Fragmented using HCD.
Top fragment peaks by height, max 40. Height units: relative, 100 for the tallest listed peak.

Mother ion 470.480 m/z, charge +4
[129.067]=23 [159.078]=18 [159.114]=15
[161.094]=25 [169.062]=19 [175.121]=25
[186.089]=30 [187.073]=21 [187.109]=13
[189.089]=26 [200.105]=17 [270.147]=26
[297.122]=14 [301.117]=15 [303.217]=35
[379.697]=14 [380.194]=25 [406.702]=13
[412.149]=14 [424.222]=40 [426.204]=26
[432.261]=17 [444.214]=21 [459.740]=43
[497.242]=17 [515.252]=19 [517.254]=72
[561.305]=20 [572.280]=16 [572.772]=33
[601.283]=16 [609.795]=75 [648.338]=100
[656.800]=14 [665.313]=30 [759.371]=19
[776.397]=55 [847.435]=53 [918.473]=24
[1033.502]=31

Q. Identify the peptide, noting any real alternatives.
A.
- TSVSSAQGQDAAQSEEKR: near certain

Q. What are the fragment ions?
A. [(159.078, "SA internal"), (159.114, "SV-28 internal"), (161.094, "a2"), (175.121, "y1"), (186.089, "QG internal"), (187.073, "DA internal"), (187.109, "SV internal"), (189.089, "b2"), (200.105, "AQ internal"), (270.147, "b3-18"), (301.117, "GQD internal"), (303.217, "y2"), (379.697, "y6-18(2+)"), (424.222, "y7(2+)"), (432.261, "y3"), (444.214, "b5-18"), (459.740, "y8(2+)"), (515.252, "b6-18"), (517.254, "y9(2+)"), (561.305, "y4"), (572.280, "y10-18(2+)"), (572.772, "y10-17(2+)"), (601.283, "y11-17(2+)"), (609.795, "y11(2+)"), (648.338, "y5"), (665.313, "y12-17(2+)"), (759.371, "y6-17"), (776.397, "y6"), (847.435, "y7"), (918.473, "y8"), (1033.502, "y9")]

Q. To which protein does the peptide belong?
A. Cornulin (CRNN, Q9UBG3), residues 462 to 479.

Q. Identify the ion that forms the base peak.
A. mz=648.338; ion=y5; description=the last 5 residues (SEEKR), charge 1+

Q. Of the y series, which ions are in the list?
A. y1, y2, y3, y4, y5, y6, y7, y8, y9 and y11.